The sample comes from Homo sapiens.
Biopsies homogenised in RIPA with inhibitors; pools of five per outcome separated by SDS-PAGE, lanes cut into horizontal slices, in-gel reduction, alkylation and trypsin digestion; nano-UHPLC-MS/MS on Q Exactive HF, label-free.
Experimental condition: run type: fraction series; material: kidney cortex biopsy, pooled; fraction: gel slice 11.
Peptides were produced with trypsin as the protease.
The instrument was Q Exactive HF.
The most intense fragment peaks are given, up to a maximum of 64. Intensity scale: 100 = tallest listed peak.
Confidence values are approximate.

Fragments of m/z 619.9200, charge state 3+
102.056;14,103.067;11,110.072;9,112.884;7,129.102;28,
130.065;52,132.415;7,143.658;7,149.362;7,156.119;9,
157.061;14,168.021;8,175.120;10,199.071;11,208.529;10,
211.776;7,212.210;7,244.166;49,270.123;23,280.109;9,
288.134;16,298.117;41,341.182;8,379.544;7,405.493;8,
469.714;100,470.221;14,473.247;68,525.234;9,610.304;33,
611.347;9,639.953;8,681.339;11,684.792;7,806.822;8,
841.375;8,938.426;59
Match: EWSSEDGEPC[Carbamidomethyl]AHPNSR (highly likely, 90%)
Modified residues: carbamidomethylation on C10; Elemental formula: C75H108N24O30S; Theoretical neutral mass: 1856.7384 Da; Precursor mass error: -0.1 ppm; Explained intensity: 54%; Protein match: Phosphoenolpyruvate carboxykinase, cytosolic [GTP] (PCK1, P35558); Residues: 390-405; Observed mass: 1856.738 Da; Stretches of unproven order: E1-S4, E5-E8, P13-S15
Peak assignments:
102.056;14 a(1),103.067;11 none,110.072;9 immonium H,112.884;7 none,129.102;28 none,
130.065;52 none,132.415;7 none,143.658;7 none,149.362;7 none,156.119;9 none,
157.061;14 none,168.021;8 none,175.120;10 y(1),199.071;11 none,208.529;10 none,
211.776;7 none,212.210;7 none,244.166;49 none,270.123;23 none,280.109;9 none,
288.134;16 a(2),298.117;41 b(2)-18,341.182;8 none,379.544;7 none,405.493;8 none,
469.714;100 y(8)^2,470.221;14 none,473.247;68 y(4),525.234;9 y(9)-18^2,610.304;33 y(5),
611.347;9 none,639.953;8 none,681.339;11 y(6),684.792;7 y(12)^2,806.822;8 none,
841.375;8 y(7),938.426;59 y(8)